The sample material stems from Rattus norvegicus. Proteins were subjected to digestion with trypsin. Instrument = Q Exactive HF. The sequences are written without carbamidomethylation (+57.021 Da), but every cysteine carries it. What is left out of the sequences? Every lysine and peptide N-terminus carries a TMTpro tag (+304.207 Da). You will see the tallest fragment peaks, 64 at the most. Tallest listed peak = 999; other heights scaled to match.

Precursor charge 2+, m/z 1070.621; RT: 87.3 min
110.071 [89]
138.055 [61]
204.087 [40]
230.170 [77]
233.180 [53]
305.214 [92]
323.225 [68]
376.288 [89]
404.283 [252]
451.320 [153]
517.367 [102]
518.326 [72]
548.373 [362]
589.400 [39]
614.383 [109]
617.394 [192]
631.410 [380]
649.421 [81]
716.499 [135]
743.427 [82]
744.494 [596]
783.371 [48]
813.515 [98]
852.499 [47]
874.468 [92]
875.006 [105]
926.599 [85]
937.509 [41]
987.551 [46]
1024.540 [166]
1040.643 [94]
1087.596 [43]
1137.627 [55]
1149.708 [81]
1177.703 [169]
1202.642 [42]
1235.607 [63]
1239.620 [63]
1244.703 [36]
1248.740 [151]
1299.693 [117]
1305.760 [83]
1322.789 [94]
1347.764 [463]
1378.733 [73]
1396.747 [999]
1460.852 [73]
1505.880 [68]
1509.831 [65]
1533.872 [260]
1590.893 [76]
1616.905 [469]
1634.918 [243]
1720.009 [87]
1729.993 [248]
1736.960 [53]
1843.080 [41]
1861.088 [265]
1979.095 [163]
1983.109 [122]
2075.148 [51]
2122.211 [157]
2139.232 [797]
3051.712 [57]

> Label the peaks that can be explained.
451.320	y1
614.383	y2
743.427	y3
874.468	y4
987.551	y5
1202.642	y7
1299.693	y8
1396.747	y9
1509.831	y10
1736.960	y12
404.283	b1
517.367	b2
631.410	b3
744.494	b4
1378.733	y9-H2O
376.288	a1
716.499	a4
305.214	intact tag

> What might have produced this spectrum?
{"VLNLPPNTIMEYK": 0.99}

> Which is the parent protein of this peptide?
Eukaryotic translation initiation factor 4E type 2 (Eif4e2, A0A0U1RRU1), residues 203 to 215 (not unique: other genes encoding it, 1).

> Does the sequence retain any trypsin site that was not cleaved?
No missed sites.